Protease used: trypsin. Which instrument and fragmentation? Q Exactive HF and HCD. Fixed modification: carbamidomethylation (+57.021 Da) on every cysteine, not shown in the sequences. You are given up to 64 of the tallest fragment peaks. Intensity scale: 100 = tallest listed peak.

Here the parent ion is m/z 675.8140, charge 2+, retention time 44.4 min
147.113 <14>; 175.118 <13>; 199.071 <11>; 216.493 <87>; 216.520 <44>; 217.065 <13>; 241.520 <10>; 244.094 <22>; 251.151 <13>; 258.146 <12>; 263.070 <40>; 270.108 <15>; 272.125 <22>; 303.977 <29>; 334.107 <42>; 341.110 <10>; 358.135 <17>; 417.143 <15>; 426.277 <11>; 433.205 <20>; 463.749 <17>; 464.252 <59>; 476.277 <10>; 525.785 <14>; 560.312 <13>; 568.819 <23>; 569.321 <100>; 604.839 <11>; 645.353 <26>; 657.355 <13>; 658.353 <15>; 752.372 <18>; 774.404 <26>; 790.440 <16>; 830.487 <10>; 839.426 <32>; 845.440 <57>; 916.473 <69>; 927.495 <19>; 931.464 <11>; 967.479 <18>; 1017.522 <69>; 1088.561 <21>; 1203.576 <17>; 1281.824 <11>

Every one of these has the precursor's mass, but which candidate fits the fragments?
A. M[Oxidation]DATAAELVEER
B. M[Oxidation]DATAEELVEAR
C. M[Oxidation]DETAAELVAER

A, sequence M[Oxidation]DATAAELVEER. Per candidate, the matched b and y ions number 11 for A, 8 for B and 4 for C.

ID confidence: very high, 99%
Annotation: 175.118 = y1, 199.071 = b2-CH4SO, 263.070 = b2, 270.108 = b3-CH4SO, 272.125 = int AAE, 334.107 = b3, 417.143 = b4-H2O, 433.205 = y3, 645.353 = y5, 774.404 = y6, 845.440 = y7, 916.473 = y8, 1017.522 = y9, 1088.561 = y10, 1203.576 = y11